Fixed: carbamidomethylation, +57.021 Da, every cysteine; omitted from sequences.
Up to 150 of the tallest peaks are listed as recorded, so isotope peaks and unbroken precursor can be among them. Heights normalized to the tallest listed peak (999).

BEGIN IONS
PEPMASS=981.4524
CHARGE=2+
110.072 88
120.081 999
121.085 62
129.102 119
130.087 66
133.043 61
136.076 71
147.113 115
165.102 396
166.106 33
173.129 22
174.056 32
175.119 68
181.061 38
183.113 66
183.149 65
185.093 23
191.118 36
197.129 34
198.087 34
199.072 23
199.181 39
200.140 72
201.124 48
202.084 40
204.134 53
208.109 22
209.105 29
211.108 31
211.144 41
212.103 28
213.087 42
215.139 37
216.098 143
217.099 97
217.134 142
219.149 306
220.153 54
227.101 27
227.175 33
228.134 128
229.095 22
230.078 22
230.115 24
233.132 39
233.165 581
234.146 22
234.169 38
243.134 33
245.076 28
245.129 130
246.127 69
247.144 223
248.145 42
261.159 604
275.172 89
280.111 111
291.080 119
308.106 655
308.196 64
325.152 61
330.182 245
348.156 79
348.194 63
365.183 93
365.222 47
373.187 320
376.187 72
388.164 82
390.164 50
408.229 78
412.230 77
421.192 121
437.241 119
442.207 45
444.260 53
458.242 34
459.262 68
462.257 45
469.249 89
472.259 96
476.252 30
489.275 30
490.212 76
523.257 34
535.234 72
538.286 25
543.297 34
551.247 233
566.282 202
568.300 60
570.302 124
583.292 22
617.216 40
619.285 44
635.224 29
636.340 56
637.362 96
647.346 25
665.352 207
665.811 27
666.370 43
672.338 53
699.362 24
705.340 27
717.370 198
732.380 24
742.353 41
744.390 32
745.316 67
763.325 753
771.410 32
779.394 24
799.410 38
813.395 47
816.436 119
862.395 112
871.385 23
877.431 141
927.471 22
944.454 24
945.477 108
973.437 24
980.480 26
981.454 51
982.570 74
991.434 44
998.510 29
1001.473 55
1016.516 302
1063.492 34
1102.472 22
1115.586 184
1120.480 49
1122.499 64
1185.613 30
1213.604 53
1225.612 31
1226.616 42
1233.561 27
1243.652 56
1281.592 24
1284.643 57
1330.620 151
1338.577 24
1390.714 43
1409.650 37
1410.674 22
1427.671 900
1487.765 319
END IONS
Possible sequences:
  FCLNPPLEEVPDGEW(+31.99)K (highly likely)
Modified residues: dioxidation on W15
Formula: C88H128N20O29S
Precursor mass error: +1.3 ppm
Intensity explained: 39%
Bond coverage: 12 of 15
Neutral mass: 1960.890 Da
Fragment ions: 120.08 = Imm-F, 121.09 = Imm-F isotope, 129.10 = y1-H2O, 130.09 = y1-NH3, 133.04 = Imm-C(cam), 147.11 = y1, 280.11 = a2, 308.11 = b2, 308.20 = internal PPL, 348.16 = y2-NH3, 365.18 = y2, 388.16 = internal CLN, 421.19 = b3, 437.24 = internal PPLE, 535.23 = b4, 551.25 = y4, 566.28 = internal PPLEE, 568.30 = internal PLEEV, 617.22 = internal PDGEW(+31.99), 665.35 = internal PPLEEV, 665.81 = y11++, 705.34 = y12-H2O++, 745.32 = y6-H2O, 763.33 = y6, 862.40 = y7, 981.45 = precursor++, 991.43 = y8, 1102.47 = y9-H2O, 1120.48 = y9, 1233.56 = y10, 1330.62 = y11, 1409.65 = y12-H2O, 1427.67 = y12

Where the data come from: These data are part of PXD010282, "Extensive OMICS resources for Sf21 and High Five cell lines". Organisms in this study: Spodoptera frugiperda and Trichoplusia ni. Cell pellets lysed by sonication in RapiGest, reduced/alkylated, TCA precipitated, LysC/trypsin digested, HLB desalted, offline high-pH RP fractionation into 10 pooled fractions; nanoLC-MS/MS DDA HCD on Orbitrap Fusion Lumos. Digestion: trypsin. Note that fragments of known charge are reported as if singly charged.